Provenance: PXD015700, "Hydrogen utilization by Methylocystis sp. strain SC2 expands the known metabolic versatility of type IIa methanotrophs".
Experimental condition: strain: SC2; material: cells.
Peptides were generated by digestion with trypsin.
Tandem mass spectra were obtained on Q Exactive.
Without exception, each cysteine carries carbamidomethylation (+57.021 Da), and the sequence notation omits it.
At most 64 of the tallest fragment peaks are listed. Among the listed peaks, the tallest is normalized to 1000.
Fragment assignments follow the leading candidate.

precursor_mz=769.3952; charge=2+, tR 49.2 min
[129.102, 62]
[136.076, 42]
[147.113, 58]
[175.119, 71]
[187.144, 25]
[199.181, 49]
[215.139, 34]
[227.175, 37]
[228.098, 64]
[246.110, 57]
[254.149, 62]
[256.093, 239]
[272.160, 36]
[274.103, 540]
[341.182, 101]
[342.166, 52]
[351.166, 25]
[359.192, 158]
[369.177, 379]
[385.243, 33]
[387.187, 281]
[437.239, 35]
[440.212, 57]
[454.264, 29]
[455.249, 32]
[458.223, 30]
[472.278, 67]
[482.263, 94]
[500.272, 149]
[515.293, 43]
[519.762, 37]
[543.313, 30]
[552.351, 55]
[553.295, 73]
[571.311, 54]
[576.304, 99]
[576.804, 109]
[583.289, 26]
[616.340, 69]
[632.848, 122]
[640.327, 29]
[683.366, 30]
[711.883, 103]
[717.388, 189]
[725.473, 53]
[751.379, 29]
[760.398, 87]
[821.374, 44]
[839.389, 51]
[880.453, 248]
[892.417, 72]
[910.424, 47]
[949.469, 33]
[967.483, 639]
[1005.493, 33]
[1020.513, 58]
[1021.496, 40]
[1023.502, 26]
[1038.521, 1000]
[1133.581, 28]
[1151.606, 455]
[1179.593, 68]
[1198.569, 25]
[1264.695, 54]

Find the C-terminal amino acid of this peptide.
Residue: lysine (K).

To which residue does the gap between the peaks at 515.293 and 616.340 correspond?
The step is 101.047; threonine (T) has residue mass 101.048 and matches it.

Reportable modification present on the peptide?
No modifications to list.

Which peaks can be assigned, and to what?
147.113 [y1+ +K]; 359.192 [y3+ +PD]; 515.293 [y4+ +R]; 616.340 [y5+ +T]; 717.388 [y6+ +T]; 880.453 [y7+ +Y]; 967.483 [y8+ +S]; 1038.521 [y9+ +A]; 519.762 [y9++]; 1151.606 [y10+ +L]; 576.304 [y10++]; 1264.695 [y11+ +L]; 632.848 [y11++]; 683.366 [y12++ +T]; 711.883 [y13++ +G]; 274.103 [b3+ +DGT]; 387.187 [b4+ +L]; 500.272 [b5+ +L]; 571.311 [b6+ +A]; 1023.502 [b10+]; 1179.593 [b11+ +R]; 129.102 [y1-H2O+]; 341.182 [y3-H2O+]; 342.166 [y3-NH3+]; 949.469 [y8-H2O+]; 1020.513 [y9-H2O+]; 1021.496 [y9-NH3+]; 256.093 [b3-H2O+]; 369.177 [b4-H2O+]; 482.263 [b5-H2O+]; 553.295 [b6-H2O+]; 640.327 [b7-H2O+]; 1005.493 [b10-H2O+]; 246.110 [a3+]; 472.278 [a5+]; 543.313 [a6+]; 760.398 [p-H2O++]; 187.144 [int TL-CO]; 199.181 [int LL-CO]; 215.139 [int TL]; 227.175 [int LL]; 254.149 [int GTL-H2O]; 272.160 [int GTL]; 385.243 [int GTLL]; 136.076 [imm(Y)]; 576.804 [y10++ isotope]

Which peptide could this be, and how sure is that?
DGTLLASYTTRPDK
Estimated probability: 99%

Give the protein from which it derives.
Exo-alpha-sialidase (F7D13_11000, A0ABX6EJK3, Methylocystis rosea), residues 124 to 137 (not unique: other genes encoding it, 1).

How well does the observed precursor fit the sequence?
The theoretical m/z is 769.3965, which gives an error of -1.7 ppm.

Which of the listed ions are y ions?
y1, y3, y4, y5, y6, y7, y8, y9, y10, y11, y12 and y13.

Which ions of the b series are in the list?
b3, b4, b5, b6, b10 and b11.